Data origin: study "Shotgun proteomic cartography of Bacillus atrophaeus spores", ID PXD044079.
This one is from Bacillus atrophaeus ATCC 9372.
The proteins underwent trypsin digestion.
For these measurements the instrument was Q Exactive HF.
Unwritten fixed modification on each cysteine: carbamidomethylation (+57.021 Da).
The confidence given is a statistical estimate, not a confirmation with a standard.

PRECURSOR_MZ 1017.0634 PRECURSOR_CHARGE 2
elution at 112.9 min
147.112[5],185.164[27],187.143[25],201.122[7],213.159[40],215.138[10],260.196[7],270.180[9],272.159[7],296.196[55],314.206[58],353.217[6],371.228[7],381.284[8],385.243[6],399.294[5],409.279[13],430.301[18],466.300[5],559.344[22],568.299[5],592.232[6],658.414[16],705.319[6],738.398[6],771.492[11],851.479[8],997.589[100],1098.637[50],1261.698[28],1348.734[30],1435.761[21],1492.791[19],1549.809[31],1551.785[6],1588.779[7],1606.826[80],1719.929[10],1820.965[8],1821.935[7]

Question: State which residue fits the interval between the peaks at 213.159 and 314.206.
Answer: Gap 101.047: threonine (T), residue mass 101.048.

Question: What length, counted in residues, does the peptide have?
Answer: Residue count: 20.

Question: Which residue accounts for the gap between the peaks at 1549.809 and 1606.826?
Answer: Delta = 57.017; match: glycine (G) (residue mass 57.021).

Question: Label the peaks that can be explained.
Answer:
147.112  y1
260.196  y2
430.301  y4
559.344  y5
658.414  y6
771.492  y7
997.589  y9
1098.637  y10
1261.698  y11
1348.734  y12
1435.761  y13
1492.791  y14
1549.809  y15
1606.826  y16
1820.965  y18
213.159  b2
314.206  b3
296.196  b3-H2O
409.279  b4-H2O
466.300  b5-H2O
185.164  a2
187.143  TI-CO internal
201.122  VT internal
215.138  TI internal
272.159  TIG internal
371.228  VTIG internal
568.299  PELVE internal

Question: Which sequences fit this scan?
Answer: IVTIGGGSSYTPELVEGLIK
Estimated probability: 0.99

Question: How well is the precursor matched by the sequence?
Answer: Calc. m/z 1017.0619, error +1.5 ppm.

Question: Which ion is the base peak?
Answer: Identity of m/z 997.589: y9 - the last 9 residues (PELVEGLIK), charge 1+.